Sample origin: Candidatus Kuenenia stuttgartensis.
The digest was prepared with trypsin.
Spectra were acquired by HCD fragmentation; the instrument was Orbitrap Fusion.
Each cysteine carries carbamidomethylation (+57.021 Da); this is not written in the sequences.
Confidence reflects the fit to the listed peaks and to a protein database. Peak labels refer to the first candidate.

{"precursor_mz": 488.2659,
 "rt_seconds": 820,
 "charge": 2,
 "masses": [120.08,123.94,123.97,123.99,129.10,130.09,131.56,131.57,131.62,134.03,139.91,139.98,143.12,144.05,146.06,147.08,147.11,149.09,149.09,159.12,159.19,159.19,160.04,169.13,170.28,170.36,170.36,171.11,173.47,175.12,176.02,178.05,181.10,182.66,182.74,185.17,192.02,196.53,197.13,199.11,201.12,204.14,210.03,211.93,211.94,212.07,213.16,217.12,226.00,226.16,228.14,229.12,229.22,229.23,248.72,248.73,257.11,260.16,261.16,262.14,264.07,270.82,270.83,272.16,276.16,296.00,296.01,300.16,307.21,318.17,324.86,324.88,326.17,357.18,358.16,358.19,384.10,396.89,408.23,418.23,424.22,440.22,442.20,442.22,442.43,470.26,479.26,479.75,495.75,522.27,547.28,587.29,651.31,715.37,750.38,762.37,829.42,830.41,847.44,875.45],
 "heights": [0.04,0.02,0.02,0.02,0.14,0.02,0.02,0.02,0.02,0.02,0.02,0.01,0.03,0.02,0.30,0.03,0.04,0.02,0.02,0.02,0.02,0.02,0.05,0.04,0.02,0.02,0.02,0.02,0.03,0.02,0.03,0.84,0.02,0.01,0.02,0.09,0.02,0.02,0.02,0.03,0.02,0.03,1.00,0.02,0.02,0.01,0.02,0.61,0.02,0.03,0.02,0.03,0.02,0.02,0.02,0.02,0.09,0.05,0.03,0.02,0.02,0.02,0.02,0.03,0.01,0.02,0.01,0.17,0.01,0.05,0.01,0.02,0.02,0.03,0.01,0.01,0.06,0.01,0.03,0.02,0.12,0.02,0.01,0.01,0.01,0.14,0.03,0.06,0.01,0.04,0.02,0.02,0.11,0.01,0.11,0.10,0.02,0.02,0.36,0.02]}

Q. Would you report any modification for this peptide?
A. Negative.

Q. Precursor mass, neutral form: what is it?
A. 974.517 Da [(m/z − 1.00728) × 2].

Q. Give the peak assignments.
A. 147.11 [y1 +K]; 204.14 [y2 +G]; 261.16 [y3 +G]; 408.23 [y4 +F]; 522.27 [y5 +N]; 651.31 [y6 +E]; 750.38 [y7 +V]; 847.44 [y8 +P]; 424.22 [y8 2+]; 226.16 [b2 +KP]; 358.19 [b6 2+]; 829.42 [b8 +GG]; 129.10 [y1-H2O]; 130.09 [y1-NH3]; 830.41 [y8-NH3]; 307.21 [b3-H2O]; 479.26 [prec-H2O 2+]; 479.75 [prec-NH3 2+]; 120.08 [imm F]

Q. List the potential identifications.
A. {"KPVENFGGK": "99%"}